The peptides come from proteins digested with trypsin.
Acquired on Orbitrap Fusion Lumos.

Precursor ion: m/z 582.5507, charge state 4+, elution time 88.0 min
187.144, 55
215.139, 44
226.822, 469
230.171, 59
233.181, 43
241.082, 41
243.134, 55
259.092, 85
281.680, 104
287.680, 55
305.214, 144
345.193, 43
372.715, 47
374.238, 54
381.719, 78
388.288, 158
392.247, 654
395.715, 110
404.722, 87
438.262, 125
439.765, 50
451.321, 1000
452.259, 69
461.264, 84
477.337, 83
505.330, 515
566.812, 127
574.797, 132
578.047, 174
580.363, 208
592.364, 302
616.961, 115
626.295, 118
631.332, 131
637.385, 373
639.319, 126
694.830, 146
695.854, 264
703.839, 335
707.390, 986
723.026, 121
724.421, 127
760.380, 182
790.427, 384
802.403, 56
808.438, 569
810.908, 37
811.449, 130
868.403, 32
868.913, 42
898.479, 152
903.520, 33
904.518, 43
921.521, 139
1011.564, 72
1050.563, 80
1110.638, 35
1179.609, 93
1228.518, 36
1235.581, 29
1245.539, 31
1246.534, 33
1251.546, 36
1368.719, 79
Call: [+304.2071]-SLSDTLEEVLSSSGEK[+304.2071] and a calcium ion in place of two protons (+37.947 Da), position not fixed by the fragments (prob. 90%)
Measured neutral mass: 2326.174 Da
Explained peaks: 451.321 is y1, 707.390 is b4, 392.247 is b1, 808.438 is b5, 505.330 is b2, 790.427 is b5-H2O, 637.385 is y3, 703.839 is y10^2, 592.364 is b3, 580.363 is y2, 760.380 is y11^2, 578.047 is precursor-H2O^4, 898.479 is y6, 694.830 is y10-H2O^2, 305.214 is cleaved tag, 921.521 is b6, 811.449 is y5, 724.421 is y4, 639.319 is y9^2, 281.680 is y2-H2O^2, 477.337 is a2, 1050.563 is b7, 1011.564 is y7, 187.144 is int(TL-CO), 243.134 is int(LE), 215.139 is int(TL), 810.908 is y12^2, 1110.638 is y8, 903.520 is b6-H2O